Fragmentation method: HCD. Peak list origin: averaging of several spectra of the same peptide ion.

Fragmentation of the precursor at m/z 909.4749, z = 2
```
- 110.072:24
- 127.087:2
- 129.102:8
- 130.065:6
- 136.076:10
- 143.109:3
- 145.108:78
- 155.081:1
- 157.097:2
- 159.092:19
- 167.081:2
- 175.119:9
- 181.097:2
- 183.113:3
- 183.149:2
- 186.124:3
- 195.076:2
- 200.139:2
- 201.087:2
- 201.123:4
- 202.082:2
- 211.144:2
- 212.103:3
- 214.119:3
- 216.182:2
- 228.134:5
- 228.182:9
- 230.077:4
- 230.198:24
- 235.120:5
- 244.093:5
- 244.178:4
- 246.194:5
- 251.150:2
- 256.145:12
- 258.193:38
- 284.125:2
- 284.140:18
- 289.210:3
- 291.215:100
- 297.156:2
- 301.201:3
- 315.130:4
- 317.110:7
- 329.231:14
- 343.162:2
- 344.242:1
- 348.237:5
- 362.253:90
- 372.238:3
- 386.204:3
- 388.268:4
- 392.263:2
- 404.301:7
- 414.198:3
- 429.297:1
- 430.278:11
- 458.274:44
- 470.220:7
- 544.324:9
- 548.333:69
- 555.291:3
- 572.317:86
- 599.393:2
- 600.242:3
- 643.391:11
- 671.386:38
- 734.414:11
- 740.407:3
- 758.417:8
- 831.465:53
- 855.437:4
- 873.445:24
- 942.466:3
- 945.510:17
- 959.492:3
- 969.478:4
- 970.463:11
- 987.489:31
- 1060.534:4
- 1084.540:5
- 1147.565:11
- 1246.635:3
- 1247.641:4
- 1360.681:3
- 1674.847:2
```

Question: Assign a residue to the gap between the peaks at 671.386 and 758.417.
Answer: The observed gap, 87.031, agrees with the residue mass of serine (S), 87.032.

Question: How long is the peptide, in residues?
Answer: The peptide is 13 residues long.

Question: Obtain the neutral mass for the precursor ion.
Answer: 1816.935 Da, which is the difference m/z − 1.00728 multiplied by 2.

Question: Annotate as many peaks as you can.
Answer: 291.215 y1 | 362.253 y2 | 572.317 b4 | 145.108 cleaved tag | 548.333 y3 | 831.465 y5 | 458.274 b3 | 258.193 b1 | 671.386 b5 | 987.489 b8 | 873.445 b7 | 230.198 a1 | 159.092 W immonium | 284.140 int(PW) | 945.510 y6 | 329.231 b2 | 256.145 int(PW-CO) | 734.414 y4 | 643.391 a5 | 430.278 a3 | 1147.565 y8 | 970.463 b8-NH3 | 544.324 a4 | 758.417 b6 | 470.220 int(PWW) | 317.110 int(SDN) | 244.093 int(EN) | 1084.540 b9 | 315.130 int(AEN) | 855.437 b7-H2O | 1060.534 y7 | 230.077 int(DN) | 969.478 b8-H2O | 1247.641 y9 isotope | 555.291 b4-NH3 | 740.407 b6-H2O | 214.119 int(NV) | 212.103 int(NP) | 959.492 a8 | 1246.635 y9 | 414.198 int(AENV) | 186.124 int(NV-CO) | 1360.681 y10 | 201.087 int(AE) | 343.162 int(ENV) | 202.082 int(DN-CO) | 344.242 y2-H2O

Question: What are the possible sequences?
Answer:
- (itraq4)-IAENVSDNPWWAK(itraq4)	very strong

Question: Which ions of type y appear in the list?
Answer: y1, y2, y3, y4, y5, y6, y7, y8, y9 and y10.